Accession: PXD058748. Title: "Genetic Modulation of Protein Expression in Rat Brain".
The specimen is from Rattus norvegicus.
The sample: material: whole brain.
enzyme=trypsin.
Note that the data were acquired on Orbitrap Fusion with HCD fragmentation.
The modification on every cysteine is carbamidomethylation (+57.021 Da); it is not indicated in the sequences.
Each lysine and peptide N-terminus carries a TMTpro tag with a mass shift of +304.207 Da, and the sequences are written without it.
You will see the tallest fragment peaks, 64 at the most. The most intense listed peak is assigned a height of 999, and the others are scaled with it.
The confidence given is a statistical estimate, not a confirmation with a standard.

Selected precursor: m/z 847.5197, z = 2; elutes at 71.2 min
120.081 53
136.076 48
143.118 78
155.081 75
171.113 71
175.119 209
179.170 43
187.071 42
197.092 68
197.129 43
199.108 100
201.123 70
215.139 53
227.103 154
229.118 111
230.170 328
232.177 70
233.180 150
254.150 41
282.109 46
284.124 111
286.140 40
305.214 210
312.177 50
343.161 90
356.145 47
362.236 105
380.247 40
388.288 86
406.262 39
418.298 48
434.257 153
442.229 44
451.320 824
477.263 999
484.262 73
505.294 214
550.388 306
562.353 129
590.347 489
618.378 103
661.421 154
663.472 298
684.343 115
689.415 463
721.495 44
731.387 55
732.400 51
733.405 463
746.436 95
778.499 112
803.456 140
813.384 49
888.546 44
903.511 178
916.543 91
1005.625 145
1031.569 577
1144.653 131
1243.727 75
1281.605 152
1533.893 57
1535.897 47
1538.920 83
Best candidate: GDLVGGLDIVK [near certain]
Cleavages seen: 10 of 10
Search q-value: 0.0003
Taxon: Rattus norvegicus
Precursor neutral mass: 1693.025 Da
Interpreted peaks:
120.081 53 unknown
136.076 48 unknown
143.118 78 int(GL-CO)
155.081 75 unknown
171.113 71 int(GL)
175.119 209 unknown
179.170 43 unknown
187.071 42 unknown
197.092 68 unknown
197.129 43 unknown
199.108 100 unknown
201.123 70 int(DL-CO)
215.139 53 unknown
227.103 154 unknown
229.118 111 int(DL)
230.170 328 unknown
232.177 70 unknown
233.180 150 unknown
254.150 41 unknown
282.109 46 unknown
284.124 111 unknown
286.140 40 int(GLD)
305.214 210 intact tag
312.177 50 unknown
343.161 90 int(GGLD)
356.145 47 unknown
362.236 105 b1
380.247 40 unknown
388.288 86 unknown
406.262 39 unknown
418.298 48 unknown
434.257 153 unknown
442.229 44 unknown
451.320 824 y1
477.263 999 b2
484.262 73 unknown
505.294 214 unknown
550.388 306 y2
562.353 129 a3
590.347 489 b3
618.378 103 unknown
661.421 154 a4
663.472 298 y3
684.343 115 unknown
689.415 463 b4
721.495 44 unknown
731.387 55 unknown
732.400 51 unknown
733.405 463 unknown
746.436 95 b5
778.499 112 y4
803.456 140 b6
813.384 49 unknown
888.546 44 a7
903.511 178 unknown
916.543 91 b7
1005.625 145 y7
1031.569 577 b8
1144.653 131 b9
1243.727 75 b10
1281.605 152 unknown
1533.893 57 unknown
1535.897 47 unknown
1538.920 83 unknown